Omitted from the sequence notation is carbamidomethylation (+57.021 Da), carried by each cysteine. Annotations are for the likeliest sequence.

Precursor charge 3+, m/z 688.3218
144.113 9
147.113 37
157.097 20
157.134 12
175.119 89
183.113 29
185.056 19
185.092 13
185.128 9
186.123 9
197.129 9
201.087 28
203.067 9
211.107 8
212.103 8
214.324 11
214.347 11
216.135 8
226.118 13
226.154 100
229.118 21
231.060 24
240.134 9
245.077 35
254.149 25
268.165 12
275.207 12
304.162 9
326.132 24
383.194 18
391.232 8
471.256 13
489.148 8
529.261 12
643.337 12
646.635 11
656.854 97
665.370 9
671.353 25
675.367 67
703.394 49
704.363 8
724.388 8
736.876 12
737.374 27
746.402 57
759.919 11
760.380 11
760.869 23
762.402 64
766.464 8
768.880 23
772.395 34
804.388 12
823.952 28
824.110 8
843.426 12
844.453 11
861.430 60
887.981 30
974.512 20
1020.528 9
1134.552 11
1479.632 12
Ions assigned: 147.113 (y1 +K) | 275.207 (y2 +K) | 675.367 (y6) | 746.402 (y7 +A) | 861.430 (y8 +D) | 974.512 (y9 +L) | 1134.552 (y10 +C) | 1479.632 (y13 +DDD) | 471.256 (b4) | 843.426 (y8-H2O) | 254.149 (b2-NH3) | 383.194 (b3-NH3) | 144.113 (a1) | 529.261 (int. PSESK)
First choice: K[+43.0058]VEAIDDDCLDAPSESKK [low, 60%] or [+43.0058]-KVEAIDDDCLDAPSESKK [very low, 30%]
The fragments leave the site open.
Measured neutral mass: 2061.944 Da

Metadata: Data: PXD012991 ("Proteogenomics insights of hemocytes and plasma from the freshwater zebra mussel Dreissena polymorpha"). The sample comes from Dreissena polymorpha. Proteins were cut into peptides with trypsin. Data were collected on Q Exactive.